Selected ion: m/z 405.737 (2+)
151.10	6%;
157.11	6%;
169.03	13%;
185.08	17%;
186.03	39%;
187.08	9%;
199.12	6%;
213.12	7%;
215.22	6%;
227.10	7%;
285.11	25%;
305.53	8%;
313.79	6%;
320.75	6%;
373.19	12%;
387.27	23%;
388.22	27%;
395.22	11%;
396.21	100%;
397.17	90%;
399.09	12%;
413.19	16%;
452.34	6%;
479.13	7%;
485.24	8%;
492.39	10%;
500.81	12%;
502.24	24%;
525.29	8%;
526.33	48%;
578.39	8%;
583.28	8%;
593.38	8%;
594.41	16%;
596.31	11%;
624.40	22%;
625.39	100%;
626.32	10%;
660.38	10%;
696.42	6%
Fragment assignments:
mz,ion
151.10,y1
169.03,b2-NH3
186.03,b2
285.11,b3
395.22,y3-H2O
413.19,y3
526.33,y4
625.39,y5
626.32,y5+i
660.38,b6
Peptide call: GQVLFDK[+4.0251] (confidence 98%)
Modified residues: a SILAC label on K7
Molecular formula: C37H55[2H]4N9O11
Explained intensity: 36%
Backbone bonds with an ion: 4 of 6
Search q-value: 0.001
Observed mass: 809.459 Da
Residues the ladder does not order: G1-Q2, F5-D6

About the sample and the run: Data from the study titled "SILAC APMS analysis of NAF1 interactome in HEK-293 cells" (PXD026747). Taxon: Homo sapiens. The peptides come from proteins digested with trypsin. The mass spectrometer was LTQ Orbitrap Elite. Fragment m/z values are accurate only to about 0.5.